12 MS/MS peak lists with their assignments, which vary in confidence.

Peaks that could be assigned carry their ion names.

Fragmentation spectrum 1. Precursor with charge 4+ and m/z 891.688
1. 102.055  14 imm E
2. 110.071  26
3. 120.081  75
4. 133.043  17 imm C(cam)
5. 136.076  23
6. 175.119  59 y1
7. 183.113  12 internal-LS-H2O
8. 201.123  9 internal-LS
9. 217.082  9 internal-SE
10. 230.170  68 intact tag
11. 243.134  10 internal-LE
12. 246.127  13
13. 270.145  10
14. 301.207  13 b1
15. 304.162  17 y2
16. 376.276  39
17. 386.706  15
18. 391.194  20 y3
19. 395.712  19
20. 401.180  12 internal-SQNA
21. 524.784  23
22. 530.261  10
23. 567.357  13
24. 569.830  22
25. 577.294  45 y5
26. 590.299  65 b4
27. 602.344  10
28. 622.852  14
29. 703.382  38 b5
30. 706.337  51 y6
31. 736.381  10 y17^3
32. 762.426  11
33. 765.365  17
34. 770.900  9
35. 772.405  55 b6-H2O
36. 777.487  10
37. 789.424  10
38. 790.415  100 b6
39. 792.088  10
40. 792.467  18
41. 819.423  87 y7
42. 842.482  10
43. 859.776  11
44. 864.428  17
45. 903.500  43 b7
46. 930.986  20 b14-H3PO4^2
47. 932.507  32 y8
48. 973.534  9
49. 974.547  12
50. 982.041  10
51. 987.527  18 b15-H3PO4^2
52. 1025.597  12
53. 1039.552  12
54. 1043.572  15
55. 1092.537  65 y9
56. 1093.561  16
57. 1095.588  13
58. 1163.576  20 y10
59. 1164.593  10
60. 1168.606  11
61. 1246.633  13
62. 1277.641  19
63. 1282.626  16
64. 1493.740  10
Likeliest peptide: (+229.16)-ASSDLSIAS(+79.97)SEEDK(+229.16)LSQNAC(+57.02)ILESVSER (50%); (+229.16)-ASSDLSIASS(+79.97)EEDK(+229.16)LSQNAC(+57.02)ILESVSER (45%)
The fragments leave the site open.

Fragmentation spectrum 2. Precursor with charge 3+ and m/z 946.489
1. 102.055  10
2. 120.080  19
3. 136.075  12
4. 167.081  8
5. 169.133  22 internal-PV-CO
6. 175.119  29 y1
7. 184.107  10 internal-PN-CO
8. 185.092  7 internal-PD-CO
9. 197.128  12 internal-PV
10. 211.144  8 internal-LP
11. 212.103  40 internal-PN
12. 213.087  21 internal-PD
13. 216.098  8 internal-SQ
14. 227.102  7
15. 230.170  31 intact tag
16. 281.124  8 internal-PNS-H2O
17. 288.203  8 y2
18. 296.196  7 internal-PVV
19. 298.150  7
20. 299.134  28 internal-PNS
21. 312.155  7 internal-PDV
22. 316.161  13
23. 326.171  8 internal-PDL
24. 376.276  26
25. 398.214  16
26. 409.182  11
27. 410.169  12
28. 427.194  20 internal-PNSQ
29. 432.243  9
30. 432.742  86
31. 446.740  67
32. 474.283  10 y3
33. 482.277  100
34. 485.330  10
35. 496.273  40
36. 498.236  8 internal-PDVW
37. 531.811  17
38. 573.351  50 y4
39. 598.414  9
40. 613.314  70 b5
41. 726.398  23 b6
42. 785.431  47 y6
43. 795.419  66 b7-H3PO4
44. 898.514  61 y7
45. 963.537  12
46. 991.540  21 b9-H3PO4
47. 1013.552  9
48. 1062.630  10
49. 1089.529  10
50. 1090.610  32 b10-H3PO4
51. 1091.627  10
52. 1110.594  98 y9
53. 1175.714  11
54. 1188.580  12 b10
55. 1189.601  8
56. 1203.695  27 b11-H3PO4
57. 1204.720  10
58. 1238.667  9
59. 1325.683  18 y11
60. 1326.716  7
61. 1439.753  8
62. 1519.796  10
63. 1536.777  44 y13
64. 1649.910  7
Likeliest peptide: (+229.16)-GGPGDIS(+79.97)PVVLPNSQPDLPDVWLR (99%)
Matched intensity: 59%

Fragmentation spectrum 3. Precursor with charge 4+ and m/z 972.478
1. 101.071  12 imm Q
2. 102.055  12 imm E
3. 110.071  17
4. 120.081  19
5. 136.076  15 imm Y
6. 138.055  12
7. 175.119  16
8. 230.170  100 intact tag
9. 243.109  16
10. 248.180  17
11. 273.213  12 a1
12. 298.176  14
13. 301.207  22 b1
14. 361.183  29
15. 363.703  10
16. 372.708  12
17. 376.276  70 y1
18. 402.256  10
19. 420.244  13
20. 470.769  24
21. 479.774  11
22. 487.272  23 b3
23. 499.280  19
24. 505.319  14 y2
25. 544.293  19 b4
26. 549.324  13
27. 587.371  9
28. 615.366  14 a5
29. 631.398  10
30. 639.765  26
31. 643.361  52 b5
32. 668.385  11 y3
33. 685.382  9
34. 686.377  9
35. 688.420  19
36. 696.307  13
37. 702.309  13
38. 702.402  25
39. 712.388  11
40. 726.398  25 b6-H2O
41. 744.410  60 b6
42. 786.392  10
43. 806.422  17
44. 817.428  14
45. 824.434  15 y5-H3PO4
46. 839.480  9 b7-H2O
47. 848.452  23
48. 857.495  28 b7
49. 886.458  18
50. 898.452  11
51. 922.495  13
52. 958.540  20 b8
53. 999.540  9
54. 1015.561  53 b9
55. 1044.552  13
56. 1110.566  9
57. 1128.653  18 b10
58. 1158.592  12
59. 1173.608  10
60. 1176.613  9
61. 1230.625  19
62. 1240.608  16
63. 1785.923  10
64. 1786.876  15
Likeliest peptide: (+229.16)-AADGVTLTGINQTGDQSGQNK(+229.16)PS(+79.97)SVSS(+79.97)YEK(+229.16) (20%); (+229.16)-AADGVTLTGINQTGDQSGQNK(+229.16)PS(+79.97)SVS(+79.97)SYEK(+229.16) (20%); (+229.16)-AADGVTLTGINQTGDQSGQNK(+229.16)PSS(+79.97)VSS(+79.97)YEK(+229.16) (15%); (+229.16)-AADGVTLTGINQTGDQSGQNK(+229.16)PSS(+79.97)VS(+79.97)SYEK(+229.16) (10%)
The fragments leave the site open.

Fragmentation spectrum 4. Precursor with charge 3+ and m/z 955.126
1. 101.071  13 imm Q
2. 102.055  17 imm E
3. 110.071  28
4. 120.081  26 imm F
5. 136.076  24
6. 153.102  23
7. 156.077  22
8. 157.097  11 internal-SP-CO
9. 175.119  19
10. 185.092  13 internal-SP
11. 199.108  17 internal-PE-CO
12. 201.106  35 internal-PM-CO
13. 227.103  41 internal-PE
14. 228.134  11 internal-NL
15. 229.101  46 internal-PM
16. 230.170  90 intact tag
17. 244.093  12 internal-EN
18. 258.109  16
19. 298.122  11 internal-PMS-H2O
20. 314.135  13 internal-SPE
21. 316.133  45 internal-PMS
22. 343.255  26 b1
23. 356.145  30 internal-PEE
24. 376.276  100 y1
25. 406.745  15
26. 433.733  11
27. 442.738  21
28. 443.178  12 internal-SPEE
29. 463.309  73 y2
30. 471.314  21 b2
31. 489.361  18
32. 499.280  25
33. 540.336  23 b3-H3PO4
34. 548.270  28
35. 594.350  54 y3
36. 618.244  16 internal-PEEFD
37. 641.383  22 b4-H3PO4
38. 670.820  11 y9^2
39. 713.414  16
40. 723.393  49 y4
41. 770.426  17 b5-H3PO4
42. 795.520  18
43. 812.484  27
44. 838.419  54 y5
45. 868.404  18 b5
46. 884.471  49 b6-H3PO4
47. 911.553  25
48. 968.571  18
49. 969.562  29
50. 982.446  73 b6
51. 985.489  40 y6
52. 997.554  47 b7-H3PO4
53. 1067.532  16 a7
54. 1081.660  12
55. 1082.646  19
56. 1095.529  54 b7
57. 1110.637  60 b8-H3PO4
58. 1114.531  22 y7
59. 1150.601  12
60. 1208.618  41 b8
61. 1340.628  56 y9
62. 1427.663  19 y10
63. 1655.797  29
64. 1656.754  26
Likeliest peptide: (+229.16)-LQS(+79.97)TENLLPMSPEEFDEMSK(+229.16) (90%); (+229.16)-LQST(+79.97)ENLLPMSPEEFDEMSK(+229.16) (10%)
The fragments leave the site open.
Matched intensity: 74%

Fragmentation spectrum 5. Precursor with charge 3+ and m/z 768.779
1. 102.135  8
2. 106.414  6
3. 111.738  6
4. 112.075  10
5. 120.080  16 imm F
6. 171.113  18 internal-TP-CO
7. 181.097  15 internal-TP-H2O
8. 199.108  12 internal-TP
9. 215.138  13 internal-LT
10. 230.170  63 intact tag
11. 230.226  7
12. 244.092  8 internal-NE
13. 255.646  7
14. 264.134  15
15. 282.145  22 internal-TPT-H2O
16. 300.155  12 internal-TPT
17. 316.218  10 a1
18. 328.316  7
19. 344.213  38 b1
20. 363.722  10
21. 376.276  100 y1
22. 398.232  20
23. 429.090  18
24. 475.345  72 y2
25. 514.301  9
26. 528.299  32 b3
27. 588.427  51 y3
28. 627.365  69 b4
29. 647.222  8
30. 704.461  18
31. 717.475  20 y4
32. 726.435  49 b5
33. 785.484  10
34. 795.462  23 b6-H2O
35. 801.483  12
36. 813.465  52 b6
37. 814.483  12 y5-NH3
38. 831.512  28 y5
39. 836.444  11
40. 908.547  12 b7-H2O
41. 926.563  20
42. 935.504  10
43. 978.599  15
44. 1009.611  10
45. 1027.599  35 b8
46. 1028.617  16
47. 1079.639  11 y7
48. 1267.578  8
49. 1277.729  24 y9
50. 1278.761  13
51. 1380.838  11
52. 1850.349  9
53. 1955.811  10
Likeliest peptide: (+229.16)-NPSVVSLTPTTFNELVK(+229.16) (99%)
Matched intensity: 73%

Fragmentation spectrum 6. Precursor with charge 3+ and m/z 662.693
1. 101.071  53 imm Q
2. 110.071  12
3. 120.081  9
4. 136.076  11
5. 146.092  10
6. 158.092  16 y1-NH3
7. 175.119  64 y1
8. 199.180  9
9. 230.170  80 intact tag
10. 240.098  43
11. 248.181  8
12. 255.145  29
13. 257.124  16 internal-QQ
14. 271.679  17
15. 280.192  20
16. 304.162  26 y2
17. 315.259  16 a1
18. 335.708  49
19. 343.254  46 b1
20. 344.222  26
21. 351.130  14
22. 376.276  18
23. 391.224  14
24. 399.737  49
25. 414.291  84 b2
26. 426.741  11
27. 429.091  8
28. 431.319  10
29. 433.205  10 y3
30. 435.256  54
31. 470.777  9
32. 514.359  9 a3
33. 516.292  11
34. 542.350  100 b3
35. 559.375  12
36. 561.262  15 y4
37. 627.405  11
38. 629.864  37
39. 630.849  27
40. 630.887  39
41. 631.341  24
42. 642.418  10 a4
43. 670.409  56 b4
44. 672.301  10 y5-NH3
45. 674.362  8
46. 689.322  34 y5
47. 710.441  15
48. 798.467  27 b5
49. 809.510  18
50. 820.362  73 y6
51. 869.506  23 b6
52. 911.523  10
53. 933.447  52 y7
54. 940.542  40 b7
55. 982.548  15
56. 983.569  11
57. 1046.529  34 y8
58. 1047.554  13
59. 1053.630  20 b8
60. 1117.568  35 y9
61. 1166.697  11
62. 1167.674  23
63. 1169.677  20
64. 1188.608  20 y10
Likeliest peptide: (+229.16)-LAQQQAALLMQQEER (99%)
Matched intensity: 57%

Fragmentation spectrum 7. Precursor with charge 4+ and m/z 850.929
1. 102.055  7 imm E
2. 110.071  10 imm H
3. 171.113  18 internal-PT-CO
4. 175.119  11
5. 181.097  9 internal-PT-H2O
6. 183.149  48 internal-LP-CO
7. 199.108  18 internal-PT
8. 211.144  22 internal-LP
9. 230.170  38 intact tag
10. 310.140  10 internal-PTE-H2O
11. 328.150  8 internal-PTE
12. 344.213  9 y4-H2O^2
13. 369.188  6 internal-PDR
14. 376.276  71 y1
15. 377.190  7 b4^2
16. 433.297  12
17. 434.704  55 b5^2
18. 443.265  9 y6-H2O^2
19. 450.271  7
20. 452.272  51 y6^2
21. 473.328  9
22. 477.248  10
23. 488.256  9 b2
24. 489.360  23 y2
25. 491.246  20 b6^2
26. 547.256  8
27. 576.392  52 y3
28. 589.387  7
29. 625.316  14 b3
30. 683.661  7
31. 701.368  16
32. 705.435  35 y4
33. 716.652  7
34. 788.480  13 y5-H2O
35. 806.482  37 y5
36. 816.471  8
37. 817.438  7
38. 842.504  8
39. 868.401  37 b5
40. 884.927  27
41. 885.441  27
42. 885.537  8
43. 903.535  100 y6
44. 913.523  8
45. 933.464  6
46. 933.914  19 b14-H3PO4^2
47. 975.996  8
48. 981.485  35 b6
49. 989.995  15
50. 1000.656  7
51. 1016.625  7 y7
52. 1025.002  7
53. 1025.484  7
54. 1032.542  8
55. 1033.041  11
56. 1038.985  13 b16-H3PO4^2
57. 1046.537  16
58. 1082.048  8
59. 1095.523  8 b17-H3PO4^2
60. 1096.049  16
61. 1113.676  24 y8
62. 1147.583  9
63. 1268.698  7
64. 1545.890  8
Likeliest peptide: (+229.16)-EEHQDLPS(+79.97)PDRS(+79.97)PSPLLPLPTESIK(+229.16) (35%); (+229.16)-EEHQDLPSPDRS(+79.97)PS(+79.97)PLLPLPTESIK(+229.16) (30%); (+229.16)-EEHQDLPS(+79.97)PDRSPS(+79.97)PLLPLPTESIK(+229.16) (30%)
The fragments leave the site open.

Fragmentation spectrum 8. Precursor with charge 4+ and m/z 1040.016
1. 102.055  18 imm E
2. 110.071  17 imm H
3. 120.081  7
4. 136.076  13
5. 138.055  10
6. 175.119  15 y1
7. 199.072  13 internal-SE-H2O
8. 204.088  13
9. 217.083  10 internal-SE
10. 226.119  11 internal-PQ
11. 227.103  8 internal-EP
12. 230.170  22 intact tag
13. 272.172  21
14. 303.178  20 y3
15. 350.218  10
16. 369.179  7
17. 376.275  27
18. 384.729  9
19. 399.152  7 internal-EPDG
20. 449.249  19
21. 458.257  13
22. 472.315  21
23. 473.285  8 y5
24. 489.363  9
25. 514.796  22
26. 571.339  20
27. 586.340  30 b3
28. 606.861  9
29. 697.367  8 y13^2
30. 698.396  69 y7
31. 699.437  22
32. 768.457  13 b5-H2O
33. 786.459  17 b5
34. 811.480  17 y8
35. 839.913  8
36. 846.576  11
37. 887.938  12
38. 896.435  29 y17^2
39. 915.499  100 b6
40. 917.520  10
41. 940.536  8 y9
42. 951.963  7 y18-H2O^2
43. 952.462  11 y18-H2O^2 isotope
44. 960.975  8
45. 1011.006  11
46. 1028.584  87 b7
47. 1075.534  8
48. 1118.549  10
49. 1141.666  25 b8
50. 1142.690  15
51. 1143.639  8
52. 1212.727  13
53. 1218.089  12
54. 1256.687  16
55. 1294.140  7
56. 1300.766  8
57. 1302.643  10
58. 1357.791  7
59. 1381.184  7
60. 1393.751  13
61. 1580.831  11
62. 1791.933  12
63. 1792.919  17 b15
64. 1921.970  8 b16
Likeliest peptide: (+229.16)-LQDISELLASGVGLS(+79.97)ESEVEPDGEHNTTELPQAVAGR (40%); (+229.16)-LQDISELLASGVGLSES(+79.97)EVEPDGEHNTTELPQAVAGR (30%); (+229.16)-LQDISELLAS(+79.97)GVGLSESEVEPDGEHNTTELPQAVAGR (25%)
The fragments leave the site open.

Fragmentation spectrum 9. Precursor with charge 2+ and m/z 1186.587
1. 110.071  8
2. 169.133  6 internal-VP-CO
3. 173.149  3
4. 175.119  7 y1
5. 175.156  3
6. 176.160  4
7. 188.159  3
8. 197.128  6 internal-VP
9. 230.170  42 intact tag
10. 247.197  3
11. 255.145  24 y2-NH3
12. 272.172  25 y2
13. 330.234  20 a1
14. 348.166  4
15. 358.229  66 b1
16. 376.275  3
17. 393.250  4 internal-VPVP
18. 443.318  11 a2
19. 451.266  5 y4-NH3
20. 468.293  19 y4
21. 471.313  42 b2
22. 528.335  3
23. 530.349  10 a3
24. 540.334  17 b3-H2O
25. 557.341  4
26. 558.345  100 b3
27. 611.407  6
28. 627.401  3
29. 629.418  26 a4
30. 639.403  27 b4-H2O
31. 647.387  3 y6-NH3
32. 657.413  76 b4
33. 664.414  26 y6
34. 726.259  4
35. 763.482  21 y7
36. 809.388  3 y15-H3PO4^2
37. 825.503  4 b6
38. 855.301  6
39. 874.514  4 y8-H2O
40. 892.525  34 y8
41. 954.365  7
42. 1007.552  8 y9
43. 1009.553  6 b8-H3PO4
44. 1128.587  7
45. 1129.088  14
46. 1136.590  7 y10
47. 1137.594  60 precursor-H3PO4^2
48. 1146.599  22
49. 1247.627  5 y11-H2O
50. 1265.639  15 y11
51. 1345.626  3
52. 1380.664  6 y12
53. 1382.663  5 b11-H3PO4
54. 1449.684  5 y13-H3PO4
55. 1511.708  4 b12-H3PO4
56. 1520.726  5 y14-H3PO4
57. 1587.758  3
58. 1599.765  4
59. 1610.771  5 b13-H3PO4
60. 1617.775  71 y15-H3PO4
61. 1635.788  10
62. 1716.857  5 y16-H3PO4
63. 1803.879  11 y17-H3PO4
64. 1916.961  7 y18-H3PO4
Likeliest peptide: (+229.16)-QLSVPAS(+79.97)DEEDEVPVPVPR (99%)
Matched intensity: 87%

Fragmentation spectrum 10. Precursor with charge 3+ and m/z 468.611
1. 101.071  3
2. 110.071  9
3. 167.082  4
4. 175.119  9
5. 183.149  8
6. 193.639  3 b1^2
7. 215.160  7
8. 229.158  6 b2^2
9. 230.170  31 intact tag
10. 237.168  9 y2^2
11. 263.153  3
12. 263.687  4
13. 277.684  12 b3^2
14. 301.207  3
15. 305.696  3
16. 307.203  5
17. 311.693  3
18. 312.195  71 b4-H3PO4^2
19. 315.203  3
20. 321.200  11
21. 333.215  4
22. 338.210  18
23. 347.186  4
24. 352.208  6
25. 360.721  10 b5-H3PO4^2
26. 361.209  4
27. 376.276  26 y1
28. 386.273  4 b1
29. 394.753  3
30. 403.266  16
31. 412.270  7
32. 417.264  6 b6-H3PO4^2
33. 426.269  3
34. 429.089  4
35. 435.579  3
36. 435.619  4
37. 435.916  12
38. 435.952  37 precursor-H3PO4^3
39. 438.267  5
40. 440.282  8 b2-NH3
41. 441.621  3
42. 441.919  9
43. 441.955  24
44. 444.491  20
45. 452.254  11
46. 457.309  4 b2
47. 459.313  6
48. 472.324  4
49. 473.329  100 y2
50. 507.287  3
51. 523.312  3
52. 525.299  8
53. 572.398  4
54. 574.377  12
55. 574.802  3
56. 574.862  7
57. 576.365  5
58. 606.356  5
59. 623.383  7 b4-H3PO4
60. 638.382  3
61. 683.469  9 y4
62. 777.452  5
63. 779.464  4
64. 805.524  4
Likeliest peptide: (+229.16)-RAPS(+79.97)PIPK(+229.16) (99%)
Matched intensity: 52%

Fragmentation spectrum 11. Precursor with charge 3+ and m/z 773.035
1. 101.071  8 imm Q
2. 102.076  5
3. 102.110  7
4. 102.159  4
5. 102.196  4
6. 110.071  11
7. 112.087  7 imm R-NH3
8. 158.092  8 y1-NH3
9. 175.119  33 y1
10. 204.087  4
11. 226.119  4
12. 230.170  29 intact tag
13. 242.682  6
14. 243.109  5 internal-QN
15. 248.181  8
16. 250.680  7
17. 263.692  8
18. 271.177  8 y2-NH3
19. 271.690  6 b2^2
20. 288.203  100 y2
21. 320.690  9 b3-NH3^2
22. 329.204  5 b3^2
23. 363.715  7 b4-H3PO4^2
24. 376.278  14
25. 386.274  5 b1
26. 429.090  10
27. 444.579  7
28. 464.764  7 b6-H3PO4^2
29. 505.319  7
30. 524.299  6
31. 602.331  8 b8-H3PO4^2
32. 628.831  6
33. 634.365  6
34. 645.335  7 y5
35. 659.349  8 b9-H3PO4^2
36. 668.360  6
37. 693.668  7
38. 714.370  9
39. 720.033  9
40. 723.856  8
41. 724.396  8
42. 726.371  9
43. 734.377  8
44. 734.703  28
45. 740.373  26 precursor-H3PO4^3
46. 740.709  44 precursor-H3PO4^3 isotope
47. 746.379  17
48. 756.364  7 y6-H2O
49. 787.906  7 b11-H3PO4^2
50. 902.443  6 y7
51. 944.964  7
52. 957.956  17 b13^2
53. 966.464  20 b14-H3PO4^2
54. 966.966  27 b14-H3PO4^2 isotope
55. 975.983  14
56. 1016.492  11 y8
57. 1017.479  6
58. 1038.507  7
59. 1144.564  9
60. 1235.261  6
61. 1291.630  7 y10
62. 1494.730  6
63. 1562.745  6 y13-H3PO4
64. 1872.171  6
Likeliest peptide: (+229.16)-RRDS(+79.97)TTFQNQENQDLR (90%); (+229.16)-RRDSTT(+79.97)FQNQENQDLR (5%)
The fragments leave the site open.
Matched intensity: 60%

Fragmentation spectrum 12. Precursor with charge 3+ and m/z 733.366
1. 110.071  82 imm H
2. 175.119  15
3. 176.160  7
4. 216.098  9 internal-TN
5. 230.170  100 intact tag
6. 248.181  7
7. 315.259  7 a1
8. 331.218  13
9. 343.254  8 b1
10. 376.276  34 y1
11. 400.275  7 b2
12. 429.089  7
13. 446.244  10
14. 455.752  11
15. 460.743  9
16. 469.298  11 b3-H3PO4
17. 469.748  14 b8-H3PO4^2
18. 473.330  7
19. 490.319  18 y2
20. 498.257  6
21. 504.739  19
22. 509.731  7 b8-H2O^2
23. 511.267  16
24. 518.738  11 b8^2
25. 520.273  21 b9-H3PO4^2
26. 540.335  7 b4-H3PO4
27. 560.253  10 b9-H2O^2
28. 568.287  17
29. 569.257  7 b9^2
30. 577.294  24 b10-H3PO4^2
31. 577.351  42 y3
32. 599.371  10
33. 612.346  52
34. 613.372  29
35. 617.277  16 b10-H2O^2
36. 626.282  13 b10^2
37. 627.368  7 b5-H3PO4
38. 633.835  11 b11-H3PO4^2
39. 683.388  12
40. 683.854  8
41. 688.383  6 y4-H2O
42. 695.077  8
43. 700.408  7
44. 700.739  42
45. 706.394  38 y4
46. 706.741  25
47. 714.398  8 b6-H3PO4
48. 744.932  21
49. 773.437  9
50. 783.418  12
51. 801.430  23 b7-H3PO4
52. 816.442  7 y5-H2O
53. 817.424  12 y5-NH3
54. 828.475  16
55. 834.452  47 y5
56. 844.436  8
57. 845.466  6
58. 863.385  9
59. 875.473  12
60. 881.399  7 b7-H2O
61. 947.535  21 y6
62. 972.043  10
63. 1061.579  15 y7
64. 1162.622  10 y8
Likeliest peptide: (+229.16)-LGS(+79.97)ASSSHTNIQESNK(+229.16) (80%); (+229.16)-LGSAS(+79.97)SSHTNIQESNK(+229.16) (10%)
The fragments leave the site open.

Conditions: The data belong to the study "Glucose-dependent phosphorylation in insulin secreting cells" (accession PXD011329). The sample under study is from Rattus norvegicus. The sample was digested using trypsin. Acquired on LTQ Orbitrap Elite.